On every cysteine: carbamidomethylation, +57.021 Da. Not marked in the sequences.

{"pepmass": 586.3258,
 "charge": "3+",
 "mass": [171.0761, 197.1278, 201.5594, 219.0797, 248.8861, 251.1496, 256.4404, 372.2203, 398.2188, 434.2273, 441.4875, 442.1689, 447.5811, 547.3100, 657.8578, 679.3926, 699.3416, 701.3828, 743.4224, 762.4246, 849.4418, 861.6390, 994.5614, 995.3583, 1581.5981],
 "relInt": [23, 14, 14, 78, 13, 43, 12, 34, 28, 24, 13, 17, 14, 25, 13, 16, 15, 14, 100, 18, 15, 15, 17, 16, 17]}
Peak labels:
y4: 434.2273
y5 +I: 547.3100
y7 +PV: 743.4224
y7^2: 372.2203
b2 +IH: 251.1496
b3 +F: 398.2188
b6 +PLA: 679.3926
b7-18: 762.4246
internal PV: 197.1278
Proposed sequence: IHFPLATFSPVISAEK, fairly confident, 90%
Chemical formula: C84H129N19O22
Theoretical neutral mass: 1755.9560 Da
Error: -0.2 ppm
Intensity explained: 50%
Organism: Caenorhabditis elegans
Observed mass: 1755.956 Da
Stretches of unproven order: I1-H2, P4-A6, T7-S9, P10-V11, S13-K16

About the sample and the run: Sample: Caenorhabditis elegans. The sample: material: whole worm lysate, RNA bait pulldown; time: gravid adult; medium: NGM plates with E. coli HB101. Proteolytic enzyme: trypsin. Note that the instrument was Q Exactive. Fragments with a clear isotope pattern were recalculated as singly charged ions.